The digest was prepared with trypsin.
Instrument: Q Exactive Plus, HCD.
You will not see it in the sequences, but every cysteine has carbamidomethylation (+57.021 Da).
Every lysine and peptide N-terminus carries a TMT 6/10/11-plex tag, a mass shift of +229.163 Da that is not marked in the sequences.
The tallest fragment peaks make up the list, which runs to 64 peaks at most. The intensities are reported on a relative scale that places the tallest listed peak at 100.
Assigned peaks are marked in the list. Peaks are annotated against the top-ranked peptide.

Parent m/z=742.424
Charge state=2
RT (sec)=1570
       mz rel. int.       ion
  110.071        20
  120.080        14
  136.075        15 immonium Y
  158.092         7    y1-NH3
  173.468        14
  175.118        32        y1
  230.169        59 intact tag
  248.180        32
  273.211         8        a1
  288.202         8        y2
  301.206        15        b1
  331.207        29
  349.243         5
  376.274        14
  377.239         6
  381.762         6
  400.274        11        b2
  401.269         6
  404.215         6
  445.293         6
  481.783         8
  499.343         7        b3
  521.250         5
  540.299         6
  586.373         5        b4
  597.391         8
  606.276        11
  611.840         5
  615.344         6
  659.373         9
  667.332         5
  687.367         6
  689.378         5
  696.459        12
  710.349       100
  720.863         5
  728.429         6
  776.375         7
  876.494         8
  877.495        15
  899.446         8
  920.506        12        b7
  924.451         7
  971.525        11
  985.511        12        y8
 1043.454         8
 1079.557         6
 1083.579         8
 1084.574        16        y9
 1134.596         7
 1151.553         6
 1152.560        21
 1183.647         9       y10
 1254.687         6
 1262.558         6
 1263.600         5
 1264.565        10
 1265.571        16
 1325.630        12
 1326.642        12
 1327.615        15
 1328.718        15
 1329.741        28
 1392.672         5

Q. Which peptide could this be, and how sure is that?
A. AVVSYGNYLLR
Estimated probability: 99%
Other contenders: none found

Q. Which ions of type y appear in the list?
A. y1, y2, y8, y9 and y10.

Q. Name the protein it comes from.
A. Mitochondrial K+-H+ exchange-related-domain-containing protein (CTHT_0039170, G0S3X0, Chaetomium thermophilum), residues 57 to 67.